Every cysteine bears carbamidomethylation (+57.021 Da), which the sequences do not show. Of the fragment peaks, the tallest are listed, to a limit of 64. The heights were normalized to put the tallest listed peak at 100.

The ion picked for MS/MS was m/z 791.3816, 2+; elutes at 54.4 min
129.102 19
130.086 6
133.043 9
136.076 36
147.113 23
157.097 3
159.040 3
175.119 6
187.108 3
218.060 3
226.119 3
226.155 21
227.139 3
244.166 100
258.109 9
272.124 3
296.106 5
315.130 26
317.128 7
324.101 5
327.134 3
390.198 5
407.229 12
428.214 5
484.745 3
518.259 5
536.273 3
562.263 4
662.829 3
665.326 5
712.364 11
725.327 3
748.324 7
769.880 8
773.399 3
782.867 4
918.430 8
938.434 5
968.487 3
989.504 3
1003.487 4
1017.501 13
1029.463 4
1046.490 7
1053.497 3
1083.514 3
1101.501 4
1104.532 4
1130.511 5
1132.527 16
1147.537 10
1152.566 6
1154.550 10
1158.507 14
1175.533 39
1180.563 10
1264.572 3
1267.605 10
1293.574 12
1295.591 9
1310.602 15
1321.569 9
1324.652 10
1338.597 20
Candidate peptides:
* [+43.0058]-DVGLADRFEEYPK (secure)
Modified residues: carbamylation on the N-terminus
Chemical formula: C70H104N18O24
Error: +1.0 ppm
Share of listed intensity explained: 71%
Order not shown by the fragments: R7-E9
Assigned peaks:
129.102 19 y1-18
130.086 6 y1-17
133.043 9 ?
136.076 36 Y immonium
147.113 23 y1
157.097 3 int(VG)
159.040 3 b1
175.119 6 ?
187.108 3 ?
218.060 3 ?
226.119 3 ?
226.155 21 y2-18
227.139 3 y2-17
244.166 100 y2
258.109 9 b2
272.124 3 ?
296.106 5 ?
315.130 26 b3
317.128 7 ?
324.101 5 ?
327.134 3 ?
390.198 5 y3-17
407.229 12 y3
428.214 5 b4
484.745 3 y7(2+)
518.259 5 y4-18
536.273 3 y4
562.263 4 int(RFEE)
662.829 3 y11(2+)
665.326 5 ?
712.364 11 y12(2+)
725.327 3 ?
748.324 7 ?
769.880 8 ?
773.399 3 ?
782.867 4 prec-17(2+)
918.430 8 ?
938.434 5 ?
968.487 3 y7
989.504 3 ?
1003.487 4 ?
1017.501 13 ?
1029.463 4 b9-17
1046.490 7 b9
1053.497 3 ?
1083.514 3 y8
1101.501 4 ?
1104.532 4 ?
1130.511 5 ?
1132.527 16 ?
1147.537 10 a10
1152.566 6 ?
1154.550 10 y9
1158.507 14 b10-17
1175.533 39 b10
1180.563 10 ?
1264.572 3 ?
1267.605 10 ?
1293.574 12 ?
1295.591 9 ?
1310.602 15 a11
1321.569 9 b11-17
1324.652 10 y11
1338.597 20 b11

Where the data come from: The biological source of the sample is Homo sapiens. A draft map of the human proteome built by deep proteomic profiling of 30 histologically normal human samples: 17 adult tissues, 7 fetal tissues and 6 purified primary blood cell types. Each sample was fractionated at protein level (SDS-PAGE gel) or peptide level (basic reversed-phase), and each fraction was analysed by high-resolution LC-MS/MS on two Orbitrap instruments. Experimental condition: clinical group: histologically normal; time: adult; material: CD4+ T cells; extract: basic reversed-phase peptide fractionation; method: basic reversed-phase fractionation, LTQ Orbitrap Elite; fraction: 20. Proteolytic enzyme: trypsin. The method of fragmentation was HCD.